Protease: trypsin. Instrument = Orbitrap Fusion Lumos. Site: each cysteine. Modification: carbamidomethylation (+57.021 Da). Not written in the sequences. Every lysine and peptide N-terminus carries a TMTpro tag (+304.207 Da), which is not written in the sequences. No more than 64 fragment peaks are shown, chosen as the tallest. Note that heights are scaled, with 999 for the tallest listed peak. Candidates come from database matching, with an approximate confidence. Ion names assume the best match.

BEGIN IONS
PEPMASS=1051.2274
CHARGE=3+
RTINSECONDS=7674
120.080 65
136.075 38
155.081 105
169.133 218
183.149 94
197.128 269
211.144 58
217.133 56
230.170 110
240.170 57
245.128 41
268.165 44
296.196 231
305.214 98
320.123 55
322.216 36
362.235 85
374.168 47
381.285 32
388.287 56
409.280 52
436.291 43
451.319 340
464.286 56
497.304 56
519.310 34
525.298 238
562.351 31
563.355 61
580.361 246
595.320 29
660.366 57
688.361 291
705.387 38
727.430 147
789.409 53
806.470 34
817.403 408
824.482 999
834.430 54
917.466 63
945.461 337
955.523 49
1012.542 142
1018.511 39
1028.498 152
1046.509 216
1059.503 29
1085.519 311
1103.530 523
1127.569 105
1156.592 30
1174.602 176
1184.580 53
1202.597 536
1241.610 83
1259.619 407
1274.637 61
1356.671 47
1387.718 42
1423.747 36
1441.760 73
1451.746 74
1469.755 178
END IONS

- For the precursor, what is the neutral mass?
  Applying (m/z − 1.00728) × 3 yields 3150.660 Da.

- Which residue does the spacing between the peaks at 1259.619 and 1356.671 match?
  The residue mass of proline (P) is 97.053, which matches the gap of 97.052.

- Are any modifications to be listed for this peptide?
  Yes, report deamidation on N17.

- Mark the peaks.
  120.080 -> immonium F | 136.075 -> immonium Y | 155.081 -> internal GP | 169.133 -> internal PV-CO | 183.149 -> internal PL-CO | 197.128 -> internal PV | 211.144 -> internal PL | 217.133 -> internal PF-CO | 245.128 -> internal PF | 268.165 -> internal GPL | 296.196 -> internal PVV | 305.214 -> tag ion | 320.123 -> internal FN(deam)G | 362.235 -> b1 | 374.168 -> internal PFE | 409.280 -> internal LPVV | 451.319 -> y1 | 497.304 -> a2 | 525.298 -> b2 | 562.351 -> y2-H2O | 580.361 -> y2 | 660.366 -> a3 | 688.361 -> b3 | 727.430 -> y3 | 789.409 -> a4 | 806.470 -> y4-H2O | 817.403 -> b4 | 824.482 -> y4 | 917.466 -> a5 | 945.461 -> b5 | 955.523 -> y5 | 1012.542 -> y6 | 1018.511 -> a6 | 1028.498 -> b6-H2O | 1046.509 -> b6 | 1085.519 -> b7-H2O | 1103.530 -> b7 | 1127.569 -> y7 | 1174.602 -> a8 | 1184.580 -> b8-H2O | 1202.597 -> b8 | 1241.610 -> b9-H2O | 1259.619 -> b9 | 1274.637 -> y8 | 1356.671 -> b10 | 1387.718 -> y9 | 1441.760 -> a11 | 1451.746 -> b11-H2O | 1469.755 -> b11

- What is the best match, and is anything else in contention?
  {"GYYEQTGVGPLPVVLFN(deam)GMPFEK": "high, 99%"}